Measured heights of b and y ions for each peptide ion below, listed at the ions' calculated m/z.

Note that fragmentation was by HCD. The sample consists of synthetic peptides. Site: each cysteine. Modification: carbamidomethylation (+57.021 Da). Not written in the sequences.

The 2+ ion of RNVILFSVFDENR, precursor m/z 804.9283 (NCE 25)
[175.119,12%] y1+
[271.151,4%] b2+
[289.162,50%] y2+
[418.204,100%] y3+
[533.231,4%] y4+
[1076.625,4%] b9+
[1126.553,4%] y9+
[1191.652,68%] b10+
[1320.695,33%] b11+
[1434.738,4%] b12+
[1452.748,12%] y12+

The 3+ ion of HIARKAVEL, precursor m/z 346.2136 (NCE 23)
[132.102,36%] y1+
[251.150,15%] b2+
[261.145,1%] y2+
[303.695,1%] b5++
[322.187,1%] b3+
[339.214,9%] b6++
[360.213,1%] y3+
[388.748,31%] b7++
[393.745,3%] y7++
[450.287,5%] y8++
[453.269,100%] b8++
[478.288,1%] b4+
[606.383,1%] b5+
[677.421,3%] b6+
[786.483,1%] y7+

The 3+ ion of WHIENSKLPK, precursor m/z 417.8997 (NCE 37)
[147.113,37%] y1+
[243.176,1%] y4++
[244.166,100%] y2+
[286.692,3%] y5++
[324.146,51%] b2+
[343.713,1%] y6++
[357.250,29%] y3+
[408.235,1%] y7++
[437.230,16%] b3+
[464.777,1%] y8++
[485.345,8%] y4+
[504.767,1%] b8++
[533.306,1%] y9++
[566.272,6%] b4+
[572.377,3%] y5+
[680.315,2%] b5+
[686.420,5%] y6+
[767.347,5%] b6+
[815.462,5%] y7+
[895.442,1%] b7+
[928.546,1%] y8+

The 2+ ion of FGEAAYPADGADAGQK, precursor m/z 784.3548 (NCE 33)
[147.113,13%] y1+
[205.097,16%] b2+
[332.193,6%] y3+
[334.140,25%] b3+
[403.230,18%] y4+
[405.177,11%] b4+
[465.220,10%] y10++
[476.214,10%] b5+
[518.257,6%] y5+
[639.277,7%] b6+
[646.315,22%] y7+
[761.342,16%] y8+
[832.380,12%] y9+
[929.432,100%] y10+
[1092.496,25%] y11+
[1163.533,10%] y12+

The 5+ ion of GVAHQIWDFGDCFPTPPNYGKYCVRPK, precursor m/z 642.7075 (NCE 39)
[147.113,18%] y1+
[157.097,22%] b2+
[167.117,6%] y4+++
[228.134,8%] b3+
[244.166,12%] y2+
[365.193,11%] b4+
[396.711,8%] b7++
[400.267,5%] y3+
[411.718,9%] y6++
[454.225,7%] b8++
[461.240,9%] y11+++
[493.252,46%] b5+
[493.591,18%] y12+++
[499.335,4%] y4+
[504.276,6%] y8++
[556.270,18%] b10++
[585.808,14%] y9++
[606.336,46%] b6+
[613.783,3%] b11++
[642.830,20%] y10++
[659.366,22%] y5+
[691.356,46%] y11++
[700.333,6%] y17+++
[739.882,100%] y12++
[790.406,7%] y13++
[792.415,10%] b7+
[822.429,53%] y6+
[838.932,5%] y14++
[907.442,22%] b8+
[950.524,36%] y7+
[1007.545,23%] y8+
[1111.532,9%] b10+
[1170.609,12%] y9+
[1226.559,5%] b11+
[1284.652,13%] y10+
[1381.704,18%] y11+

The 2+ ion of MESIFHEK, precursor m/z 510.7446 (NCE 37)
[147.113,35%] y1+
[261.090,64%] b2+
[276.155,34%] y2+
[348.122,19%] b3+
[413.214,100%] y3+
[560.283,85%] y4+
[673.367,18%] y5+
[760.399,85%] y6+
[889.441,45%] y7+

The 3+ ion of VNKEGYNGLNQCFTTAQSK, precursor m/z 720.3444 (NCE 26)
[147.113,14%] y1+
[214.119,13%] b2+
[234.145,32%] y2+
[342.214,12%] b3+
[362.203,17%] y3+
[433.241,30%] y4+
[471.256,15%] b4+
[534.288,34%] y5+
[592.772,17%] y10++
[609.299,7%] b11++
[635.336,86%] y6+
[677.825,9%] y12++
[691.341,25%] b6+
[782.404,100%] y7+
[862.405,11%] b8+
[942.435,81%] y8+
[963.444,17%] b17++
[973.457,8%] y17++
[1070.494,28%] y9+
[1184.536,22%] y10+

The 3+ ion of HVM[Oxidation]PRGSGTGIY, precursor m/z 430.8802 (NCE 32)
[182.081,100%] y1+
[237.135,29%] b2+
[295.165,2%] y2+
[319.166,1%] b5++
[384.170,2%] b3+
[391.192,1%] b7++
[419.703,3%] b8++
[453.234,5%] y4+
[470.227,14%] b9++
[481.223,1%] b4+
[498.738,83%] b10++
[555.280,5%] b11++
[637.324,1%] b5+
[838.399,1%] b8+
[996.468,42%] b10+

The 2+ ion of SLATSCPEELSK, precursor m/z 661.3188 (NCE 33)
[147.113,6%] y1+
[201.123,100%] b2+
[234.145,16%] y2+
[272.160,29%] b3+
[347.229,12%] y3+
[351.687,2%] y6++
[373.208,7%] b4+
[431.702,8%] y7++
[460.240,1%] b5+
[475.218,2%] y8++
[476.271,12%] y4+
[525.742,2%] y9++
[561.261,1%] y10++
[605.314,3%] y5+
[617.803,1%] y11++
[620.271,1%] b6+
[702.367,70%] y6+
[846.366,1%] b8+
[862.398,23%] y7+
[949.430,37%] y8+
[975.409,1%] b9+
[1050.477,28%] y9+
[1121.514,32%] y10+

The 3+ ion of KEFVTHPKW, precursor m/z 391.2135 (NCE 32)
[205.097,32%] y1+
[215.626,4%] y3++
[258.145,6%] b2+
[284.156,10%] y4++
[333.192,43%] y2+
[334.679,9%] y5++
[384.214,4%] y6++
[405.213,10%] b3+
[430.245,100%] y3+
[457.748,9%] y7++
[484.272,4%] b8++
[504.282,10%] b4+
[522.269,3%] y8++
[567.304,10%] y4+
[605.329,8%] b5+
[668.352,28%] y5+
[742.388,6%] b6+
[767.420,23%] y6+
[839.441,9%] b7+